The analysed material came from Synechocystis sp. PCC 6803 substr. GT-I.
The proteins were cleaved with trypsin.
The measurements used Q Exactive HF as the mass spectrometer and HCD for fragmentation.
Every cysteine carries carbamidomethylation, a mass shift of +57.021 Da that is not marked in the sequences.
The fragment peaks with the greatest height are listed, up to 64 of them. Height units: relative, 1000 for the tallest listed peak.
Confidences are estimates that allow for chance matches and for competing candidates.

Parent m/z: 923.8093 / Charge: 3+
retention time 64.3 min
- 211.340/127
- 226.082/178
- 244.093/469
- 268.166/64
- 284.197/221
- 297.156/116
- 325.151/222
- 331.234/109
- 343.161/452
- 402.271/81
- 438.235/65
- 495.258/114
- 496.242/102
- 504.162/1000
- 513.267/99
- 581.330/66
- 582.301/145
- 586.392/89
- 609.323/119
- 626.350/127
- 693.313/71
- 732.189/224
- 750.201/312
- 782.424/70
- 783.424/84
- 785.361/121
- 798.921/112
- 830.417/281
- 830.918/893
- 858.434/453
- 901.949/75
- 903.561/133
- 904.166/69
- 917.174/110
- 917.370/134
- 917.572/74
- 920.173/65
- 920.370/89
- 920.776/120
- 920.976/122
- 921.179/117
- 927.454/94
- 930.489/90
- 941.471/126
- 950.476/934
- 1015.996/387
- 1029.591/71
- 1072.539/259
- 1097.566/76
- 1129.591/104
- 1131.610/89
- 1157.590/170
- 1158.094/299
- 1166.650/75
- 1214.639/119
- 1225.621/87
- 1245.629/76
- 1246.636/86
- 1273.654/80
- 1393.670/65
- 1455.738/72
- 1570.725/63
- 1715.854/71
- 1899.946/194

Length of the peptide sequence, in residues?
Length: 26 residues.

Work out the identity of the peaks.
950.476 (y18(2+)), 244.093 (b2), 858.434 (y16(2+)), 343.161 (b3), 1015.996 (y19(2+)), 1158.094 (y22(2+) M+1), 1072.539 (y20(2+)), 325.151 (b3-H2O), 284.197 (internal LGI), 1899.946 (y18), 226.082 (b2-H2O), 1157.590 (y22(2+)), 626.350 (b6), 941.471 (y18-H2O(2+)), 609.323 (b6-NH3), 495.258 (b5-H2O), 331.234 (y3), 496.242 (b5-NH3), 513.267 (b5), 586.392 (y6), 402.271 (y4), 1166.650 (y11), 901.949 (y17(2+)), 1455.738 (y14), 1029.591 (y10), 1715.854 (y16), 438.235 (b4-H2O)

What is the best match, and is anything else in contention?
ENVLGILMPSPYSSDHSIQDALALAK, probability 0.99

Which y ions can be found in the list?
y3, y4, y6, y10, y11, y14, y16, y17, y18, y19, y20 and y22.